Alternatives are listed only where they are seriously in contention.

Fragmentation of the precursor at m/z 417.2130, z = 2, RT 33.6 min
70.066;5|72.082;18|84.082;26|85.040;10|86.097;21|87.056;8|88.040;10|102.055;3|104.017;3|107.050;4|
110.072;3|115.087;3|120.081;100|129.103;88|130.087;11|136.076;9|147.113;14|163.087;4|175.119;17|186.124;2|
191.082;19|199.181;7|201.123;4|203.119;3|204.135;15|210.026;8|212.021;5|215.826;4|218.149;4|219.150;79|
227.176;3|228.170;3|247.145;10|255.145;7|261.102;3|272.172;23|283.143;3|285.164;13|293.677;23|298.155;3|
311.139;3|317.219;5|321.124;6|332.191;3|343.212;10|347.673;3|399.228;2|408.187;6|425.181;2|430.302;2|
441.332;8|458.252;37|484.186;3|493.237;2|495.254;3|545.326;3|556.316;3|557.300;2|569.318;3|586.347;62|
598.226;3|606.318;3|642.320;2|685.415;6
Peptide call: NC(pam)DLLGK
Est. probability: 0.40
Could also be: none found
Peak annotations: K-NH3 immonium at 84.08, L/I immonium at 86.10, a1 at 87.06, D immonium at 88.04, y1-H2O at 129.10, y1-NH3 at 130.09, y1 at 147.11, y2-H2O at 186.12, y2 at 204.14, a2 at 261.10, y3 at 317.22, y4 at 430.30, y5 at 545.33

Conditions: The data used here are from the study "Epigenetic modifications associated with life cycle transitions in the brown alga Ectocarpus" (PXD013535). Species sampled: Ectocarpus siliculosus. Recorded for this sample: strain: Ec32; material: histones from isolated nuclei; extract: acid-extracted histones, SDS-PAGE gel band, protease digest. Proteolysis was carried out with trypsin. MS2 spectra: HCD, acquired on Q Exactive HF-X.